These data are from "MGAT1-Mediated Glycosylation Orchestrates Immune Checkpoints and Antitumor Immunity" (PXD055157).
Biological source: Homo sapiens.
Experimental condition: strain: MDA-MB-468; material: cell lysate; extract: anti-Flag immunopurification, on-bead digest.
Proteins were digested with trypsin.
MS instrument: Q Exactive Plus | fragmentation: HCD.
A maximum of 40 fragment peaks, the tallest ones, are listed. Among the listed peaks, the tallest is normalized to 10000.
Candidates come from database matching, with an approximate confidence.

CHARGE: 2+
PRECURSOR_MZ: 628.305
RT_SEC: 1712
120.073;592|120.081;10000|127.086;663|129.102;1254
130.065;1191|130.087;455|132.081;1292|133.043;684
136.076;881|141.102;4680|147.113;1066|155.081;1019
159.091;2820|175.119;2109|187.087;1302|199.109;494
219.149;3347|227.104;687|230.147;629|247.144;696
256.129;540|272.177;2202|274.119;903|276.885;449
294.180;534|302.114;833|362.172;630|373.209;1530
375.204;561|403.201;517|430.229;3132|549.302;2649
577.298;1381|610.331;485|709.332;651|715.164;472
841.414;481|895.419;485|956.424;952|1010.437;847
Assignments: 147.113 y(1), 373.209 y(3), 430.229 y(4), 577.298 y(5), 841.414 y(7), 129.102 y(1)-18, 130.087 y(1)-17, 272.177 a(2), 127.086 int(GP-28), 155.081 int(GP), 199.109 int(PE-28), 227.104 int(PE), 274.119 int(WD-28), 302.114 int(WD), 120.081 Imm-F, 136.076 Imm-Y, 159.091 Imm-W
Best candidate: LWDYTFGPEK
Probability correct: 99%
Modified residues: none
Calculated monoisotopic mass: 1254.5921 Da
Matched intensity: 53%
Backbone bonds with an ion: 5 of 9
Residues whose order the peaks leave open: L1-D3, Y4-T5, P8-E9